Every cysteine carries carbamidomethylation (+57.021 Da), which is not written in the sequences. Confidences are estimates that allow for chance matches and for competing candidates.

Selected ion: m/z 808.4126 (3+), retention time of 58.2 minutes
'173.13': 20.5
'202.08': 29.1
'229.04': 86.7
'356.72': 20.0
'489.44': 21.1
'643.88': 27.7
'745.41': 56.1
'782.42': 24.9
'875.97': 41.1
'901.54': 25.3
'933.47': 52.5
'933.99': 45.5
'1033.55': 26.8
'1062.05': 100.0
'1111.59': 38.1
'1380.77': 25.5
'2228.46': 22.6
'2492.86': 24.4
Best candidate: NSVGSLDSTIEGSVISSPRPHQR
Reliability: 0.60
Could also be: another sequence or form (confidence 0.40)
Precursor neutral mass: 2422.216 Da
Annotated peaks:
ion	m/z
b2	202.08
y16^2	875.97
y17^2	933.47
y19^2	1033.55
y20^2	1062.05
y21^2	1111.59

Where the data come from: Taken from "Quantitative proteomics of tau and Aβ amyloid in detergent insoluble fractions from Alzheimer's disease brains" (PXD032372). The sample comes from Homo sapiens. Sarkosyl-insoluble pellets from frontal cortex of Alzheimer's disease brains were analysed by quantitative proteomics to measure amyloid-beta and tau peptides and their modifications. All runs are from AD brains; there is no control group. Sample conditions: material: frontal cortex; clinical group: Alzheimer's disease. Peptides were produced with trypsin as the protease. Acquisition details: instrument Orbitrap Eclipse, fragmentation HCD.